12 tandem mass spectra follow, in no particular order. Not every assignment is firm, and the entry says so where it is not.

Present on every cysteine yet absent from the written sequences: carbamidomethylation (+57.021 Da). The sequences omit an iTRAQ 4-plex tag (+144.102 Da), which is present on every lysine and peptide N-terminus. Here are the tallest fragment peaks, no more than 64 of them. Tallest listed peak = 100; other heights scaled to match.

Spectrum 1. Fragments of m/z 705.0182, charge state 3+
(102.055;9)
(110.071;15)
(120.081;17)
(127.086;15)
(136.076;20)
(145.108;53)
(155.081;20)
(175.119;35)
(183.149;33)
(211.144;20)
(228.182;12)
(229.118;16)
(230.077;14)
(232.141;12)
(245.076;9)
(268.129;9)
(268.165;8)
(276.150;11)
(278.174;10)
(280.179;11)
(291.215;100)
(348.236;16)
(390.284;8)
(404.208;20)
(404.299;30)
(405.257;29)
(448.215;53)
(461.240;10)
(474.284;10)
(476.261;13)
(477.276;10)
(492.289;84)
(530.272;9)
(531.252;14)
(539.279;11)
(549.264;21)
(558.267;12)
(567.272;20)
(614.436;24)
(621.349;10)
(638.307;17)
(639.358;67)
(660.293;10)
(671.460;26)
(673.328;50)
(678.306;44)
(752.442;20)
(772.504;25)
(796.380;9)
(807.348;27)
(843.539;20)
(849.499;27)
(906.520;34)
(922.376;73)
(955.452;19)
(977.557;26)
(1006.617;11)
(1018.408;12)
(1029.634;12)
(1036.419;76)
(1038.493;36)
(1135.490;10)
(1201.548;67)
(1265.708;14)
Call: no reliable match

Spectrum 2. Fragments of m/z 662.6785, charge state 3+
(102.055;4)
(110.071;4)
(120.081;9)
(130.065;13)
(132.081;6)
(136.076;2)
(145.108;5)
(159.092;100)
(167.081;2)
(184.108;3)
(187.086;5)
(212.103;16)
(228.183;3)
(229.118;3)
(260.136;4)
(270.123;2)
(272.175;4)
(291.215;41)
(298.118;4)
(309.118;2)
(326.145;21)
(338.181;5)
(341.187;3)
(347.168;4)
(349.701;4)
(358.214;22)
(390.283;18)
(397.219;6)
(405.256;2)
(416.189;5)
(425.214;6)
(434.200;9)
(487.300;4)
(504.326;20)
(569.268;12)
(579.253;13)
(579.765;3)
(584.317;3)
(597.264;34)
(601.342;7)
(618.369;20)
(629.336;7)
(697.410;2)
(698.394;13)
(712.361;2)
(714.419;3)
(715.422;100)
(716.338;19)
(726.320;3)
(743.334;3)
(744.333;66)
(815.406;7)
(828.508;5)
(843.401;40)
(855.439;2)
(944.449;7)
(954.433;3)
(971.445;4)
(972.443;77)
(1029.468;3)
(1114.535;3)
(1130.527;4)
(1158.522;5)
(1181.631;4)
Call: NSSYFVEWIPNNVK isolated at M+1
Match confidence: probable, 90%
Matched peaks: 715.422 is y5 | 159.092 is imm. W | 291.215 is y1 | 358.214 is y5²⁺ | 326.145 is internal PNN | 618.369 is y4 | 504.326 is y3 | 390.283 is y2 | 212.103 is internal PN | 698.394 is y5-NH3 | 579.253 is b4-NH3 | 120.081 is imm. F | 601.342 is y4-NH3 | 425.214 is internal PNNV | 416.189 is b3-NH3 | 145.108 is intact tag | 828.508 is y6 | 487.300 is y3-NH3 | 102.055 is imm. E | 349.701 is y5-NH3²⁺ | 229.118 is internal VE | 726.320 is b5-NH3 | 954.433 is b7-NH3 | 184.108 is internal PN-CO | 855.439 is y13-NH3²⁺ | 136.076 is imm. Y

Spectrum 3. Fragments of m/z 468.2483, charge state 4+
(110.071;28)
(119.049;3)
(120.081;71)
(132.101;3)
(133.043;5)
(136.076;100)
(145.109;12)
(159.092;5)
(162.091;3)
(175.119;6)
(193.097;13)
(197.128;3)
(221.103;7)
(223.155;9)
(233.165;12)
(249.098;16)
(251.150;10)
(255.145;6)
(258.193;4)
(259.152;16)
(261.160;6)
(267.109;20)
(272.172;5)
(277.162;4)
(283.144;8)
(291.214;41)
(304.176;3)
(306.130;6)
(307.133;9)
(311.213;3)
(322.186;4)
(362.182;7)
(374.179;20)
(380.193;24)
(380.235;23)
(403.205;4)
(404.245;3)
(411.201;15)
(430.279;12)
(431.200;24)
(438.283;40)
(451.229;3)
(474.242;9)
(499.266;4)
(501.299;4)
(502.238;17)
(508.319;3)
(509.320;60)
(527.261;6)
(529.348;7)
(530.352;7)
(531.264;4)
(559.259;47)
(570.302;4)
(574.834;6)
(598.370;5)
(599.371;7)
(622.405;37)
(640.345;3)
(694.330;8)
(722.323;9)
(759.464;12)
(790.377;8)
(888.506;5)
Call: none found

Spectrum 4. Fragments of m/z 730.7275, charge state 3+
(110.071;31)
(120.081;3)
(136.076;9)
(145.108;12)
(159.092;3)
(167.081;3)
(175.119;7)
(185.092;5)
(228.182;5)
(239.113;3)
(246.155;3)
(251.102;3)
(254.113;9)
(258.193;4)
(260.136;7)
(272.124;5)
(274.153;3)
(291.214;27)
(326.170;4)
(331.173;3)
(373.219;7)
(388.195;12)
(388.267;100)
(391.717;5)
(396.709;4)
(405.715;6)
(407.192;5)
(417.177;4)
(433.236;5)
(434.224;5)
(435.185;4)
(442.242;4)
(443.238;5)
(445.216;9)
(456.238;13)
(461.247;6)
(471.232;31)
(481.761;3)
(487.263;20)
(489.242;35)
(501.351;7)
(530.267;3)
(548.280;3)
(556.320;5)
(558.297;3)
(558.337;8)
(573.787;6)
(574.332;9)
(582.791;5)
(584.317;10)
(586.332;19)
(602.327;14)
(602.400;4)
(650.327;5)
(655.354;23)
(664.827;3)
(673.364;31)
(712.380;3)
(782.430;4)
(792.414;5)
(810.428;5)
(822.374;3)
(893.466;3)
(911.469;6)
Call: no confident match

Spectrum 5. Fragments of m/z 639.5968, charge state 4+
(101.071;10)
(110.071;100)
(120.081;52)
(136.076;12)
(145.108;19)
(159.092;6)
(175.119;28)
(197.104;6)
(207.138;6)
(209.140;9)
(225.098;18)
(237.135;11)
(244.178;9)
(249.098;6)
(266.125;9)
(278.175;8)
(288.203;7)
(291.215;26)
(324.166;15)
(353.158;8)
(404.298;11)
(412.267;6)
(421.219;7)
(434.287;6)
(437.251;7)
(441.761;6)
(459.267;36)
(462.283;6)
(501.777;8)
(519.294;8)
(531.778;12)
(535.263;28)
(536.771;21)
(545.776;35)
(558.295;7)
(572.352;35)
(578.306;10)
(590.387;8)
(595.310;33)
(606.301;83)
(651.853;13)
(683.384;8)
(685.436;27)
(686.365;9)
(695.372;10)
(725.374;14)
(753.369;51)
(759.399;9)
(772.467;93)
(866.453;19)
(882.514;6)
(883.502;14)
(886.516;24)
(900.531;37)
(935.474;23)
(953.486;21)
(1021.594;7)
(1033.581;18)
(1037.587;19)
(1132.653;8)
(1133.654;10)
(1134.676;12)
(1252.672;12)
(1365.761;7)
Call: no reliable match

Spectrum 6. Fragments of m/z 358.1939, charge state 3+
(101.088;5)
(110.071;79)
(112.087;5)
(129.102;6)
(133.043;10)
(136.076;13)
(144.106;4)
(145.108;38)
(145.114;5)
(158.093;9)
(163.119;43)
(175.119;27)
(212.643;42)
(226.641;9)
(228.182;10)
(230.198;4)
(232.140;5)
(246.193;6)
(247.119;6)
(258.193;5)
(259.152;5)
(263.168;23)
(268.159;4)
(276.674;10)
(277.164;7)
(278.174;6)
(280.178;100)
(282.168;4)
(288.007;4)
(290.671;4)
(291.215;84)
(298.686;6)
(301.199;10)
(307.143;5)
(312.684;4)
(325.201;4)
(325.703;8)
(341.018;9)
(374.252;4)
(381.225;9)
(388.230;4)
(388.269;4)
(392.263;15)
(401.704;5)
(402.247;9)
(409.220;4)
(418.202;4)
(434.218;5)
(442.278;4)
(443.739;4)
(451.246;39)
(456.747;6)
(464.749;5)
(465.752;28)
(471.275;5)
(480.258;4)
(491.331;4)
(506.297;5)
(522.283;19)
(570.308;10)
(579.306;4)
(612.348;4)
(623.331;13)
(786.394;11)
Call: SFATCAK
Match confidence: possible, 40%
Lower-ranked matches: SFATACK - unlikely, 5%
The peaks leave doubt about the order of one residue pair.
Matched peaks under the best match: 291.215 is y1 | 145.108 is intact tag | 522.283 is y3 | 623.331 is y4 | 133.043 is imm. C(cam) | 232.140 is b1

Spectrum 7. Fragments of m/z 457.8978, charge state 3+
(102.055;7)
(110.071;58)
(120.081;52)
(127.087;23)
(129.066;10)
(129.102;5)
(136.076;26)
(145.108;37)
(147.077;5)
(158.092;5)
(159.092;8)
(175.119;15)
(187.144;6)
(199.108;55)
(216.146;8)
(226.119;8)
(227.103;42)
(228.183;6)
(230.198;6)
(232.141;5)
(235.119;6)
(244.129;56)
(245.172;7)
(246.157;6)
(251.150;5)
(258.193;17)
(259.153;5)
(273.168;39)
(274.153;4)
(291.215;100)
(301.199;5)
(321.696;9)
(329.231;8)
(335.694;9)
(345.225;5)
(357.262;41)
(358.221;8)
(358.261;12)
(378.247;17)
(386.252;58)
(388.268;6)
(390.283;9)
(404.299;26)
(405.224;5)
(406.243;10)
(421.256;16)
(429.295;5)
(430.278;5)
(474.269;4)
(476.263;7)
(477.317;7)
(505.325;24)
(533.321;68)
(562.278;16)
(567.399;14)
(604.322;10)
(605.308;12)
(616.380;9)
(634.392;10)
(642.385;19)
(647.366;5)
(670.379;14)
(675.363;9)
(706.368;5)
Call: no peptide assigned

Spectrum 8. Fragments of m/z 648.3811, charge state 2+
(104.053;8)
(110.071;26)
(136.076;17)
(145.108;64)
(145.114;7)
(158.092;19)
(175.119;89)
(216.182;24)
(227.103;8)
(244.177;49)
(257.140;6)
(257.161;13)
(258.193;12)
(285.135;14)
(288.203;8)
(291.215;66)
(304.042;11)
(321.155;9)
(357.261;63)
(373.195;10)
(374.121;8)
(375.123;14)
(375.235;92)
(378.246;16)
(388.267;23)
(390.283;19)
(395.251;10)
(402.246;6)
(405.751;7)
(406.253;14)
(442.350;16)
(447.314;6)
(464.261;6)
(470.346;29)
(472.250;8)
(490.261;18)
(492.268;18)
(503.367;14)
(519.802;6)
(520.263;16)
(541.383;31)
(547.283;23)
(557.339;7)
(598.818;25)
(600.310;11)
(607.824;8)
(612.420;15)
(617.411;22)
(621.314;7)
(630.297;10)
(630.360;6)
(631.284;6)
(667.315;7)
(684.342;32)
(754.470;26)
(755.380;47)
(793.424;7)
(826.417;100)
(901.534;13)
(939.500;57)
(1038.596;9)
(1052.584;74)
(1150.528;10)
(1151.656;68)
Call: none found

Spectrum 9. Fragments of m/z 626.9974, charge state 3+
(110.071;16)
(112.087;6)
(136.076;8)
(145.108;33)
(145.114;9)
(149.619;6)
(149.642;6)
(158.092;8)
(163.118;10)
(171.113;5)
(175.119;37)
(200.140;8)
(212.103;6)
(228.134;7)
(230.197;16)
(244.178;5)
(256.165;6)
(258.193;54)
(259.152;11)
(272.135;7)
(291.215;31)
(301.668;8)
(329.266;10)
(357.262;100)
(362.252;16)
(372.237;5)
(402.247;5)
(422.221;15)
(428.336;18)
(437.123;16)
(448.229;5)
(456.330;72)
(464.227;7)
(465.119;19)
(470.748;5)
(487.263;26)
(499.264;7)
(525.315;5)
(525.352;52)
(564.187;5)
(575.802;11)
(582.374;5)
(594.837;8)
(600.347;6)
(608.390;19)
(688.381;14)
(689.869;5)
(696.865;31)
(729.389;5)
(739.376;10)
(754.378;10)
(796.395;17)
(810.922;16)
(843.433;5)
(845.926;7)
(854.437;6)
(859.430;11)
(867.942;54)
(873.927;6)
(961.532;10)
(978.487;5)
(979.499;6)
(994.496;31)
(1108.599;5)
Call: no peptide assigned

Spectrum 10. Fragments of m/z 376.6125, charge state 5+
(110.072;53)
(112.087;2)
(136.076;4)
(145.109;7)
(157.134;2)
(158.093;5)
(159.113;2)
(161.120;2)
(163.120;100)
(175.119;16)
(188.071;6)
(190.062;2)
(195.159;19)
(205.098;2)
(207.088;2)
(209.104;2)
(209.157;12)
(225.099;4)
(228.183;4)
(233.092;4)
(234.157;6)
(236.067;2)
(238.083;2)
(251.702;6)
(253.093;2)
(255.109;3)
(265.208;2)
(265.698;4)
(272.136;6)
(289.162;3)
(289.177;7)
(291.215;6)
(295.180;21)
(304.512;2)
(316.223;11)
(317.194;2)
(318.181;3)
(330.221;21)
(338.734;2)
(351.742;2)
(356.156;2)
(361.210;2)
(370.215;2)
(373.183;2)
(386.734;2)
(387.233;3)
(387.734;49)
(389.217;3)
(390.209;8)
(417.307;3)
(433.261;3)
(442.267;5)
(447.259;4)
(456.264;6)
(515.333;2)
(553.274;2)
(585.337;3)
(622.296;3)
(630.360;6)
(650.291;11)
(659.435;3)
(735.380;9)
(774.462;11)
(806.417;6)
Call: unassigned

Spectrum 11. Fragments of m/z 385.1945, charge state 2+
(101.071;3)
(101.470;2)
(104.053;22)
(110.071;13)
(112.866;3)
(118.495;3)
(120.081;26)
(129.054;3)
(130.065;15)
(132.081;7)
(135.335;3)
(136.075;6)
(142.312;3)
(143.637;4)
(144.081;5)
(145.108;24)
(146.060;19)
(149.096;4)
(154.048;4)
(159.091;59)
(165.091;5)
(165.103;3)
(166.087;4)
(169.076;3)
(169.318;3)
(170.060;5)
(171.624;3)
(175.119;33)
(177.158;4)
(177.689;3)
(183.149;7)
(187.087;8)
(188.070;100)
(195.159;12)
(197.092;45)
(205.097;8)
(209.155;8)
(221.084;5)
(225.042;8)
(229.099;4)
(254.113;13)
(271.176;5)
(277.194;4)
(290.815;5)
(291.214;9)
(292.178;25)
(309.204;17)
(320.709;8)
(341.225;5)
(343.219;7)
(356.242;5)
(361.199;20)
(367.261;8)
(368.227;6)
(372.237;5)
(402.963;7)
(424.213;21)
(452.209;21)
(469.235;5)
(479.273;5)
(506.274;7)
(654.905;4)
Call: not identified

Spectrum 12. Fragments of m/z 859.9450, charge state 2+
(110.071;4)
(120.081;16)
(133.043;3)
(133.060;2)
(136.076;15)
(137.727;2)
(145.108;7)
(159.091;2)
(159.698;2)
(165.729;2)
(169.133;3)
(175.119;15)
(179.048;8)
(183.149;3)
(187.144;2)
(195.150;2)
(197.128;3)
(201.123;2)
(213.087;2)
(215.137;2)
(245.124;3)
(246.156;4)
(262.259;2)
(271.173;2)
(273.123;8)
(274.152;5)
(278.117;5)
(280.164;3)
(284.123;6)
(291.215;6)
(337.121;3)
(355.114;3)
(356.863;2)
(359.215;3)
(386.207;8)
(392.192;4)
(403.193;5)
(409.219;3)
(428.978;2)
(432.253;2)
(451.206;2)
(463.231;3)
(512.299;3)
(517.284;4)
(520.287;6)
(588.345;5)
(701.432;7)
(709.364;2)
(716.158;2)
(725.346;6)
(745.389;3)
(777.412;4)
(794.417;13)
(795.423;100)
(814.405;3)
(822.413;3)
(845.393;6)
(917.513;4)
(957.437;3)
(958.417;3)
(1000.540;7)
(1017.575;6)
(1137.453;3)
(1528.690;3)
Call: unidentified

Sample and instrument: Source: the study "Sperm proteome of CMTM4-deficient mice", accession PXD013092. This sample is of Mus musculus origin. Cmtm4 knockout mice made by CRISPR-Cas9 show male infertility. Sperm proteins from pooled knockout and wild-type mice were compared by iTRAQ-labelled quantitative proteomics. Experimental condition: material: sperm; itraq mix: Cmtm4 knockout and wild type. Proteins were subjected to digestion with trypsin. Tandem mass spectra were obtained on Q Exactive.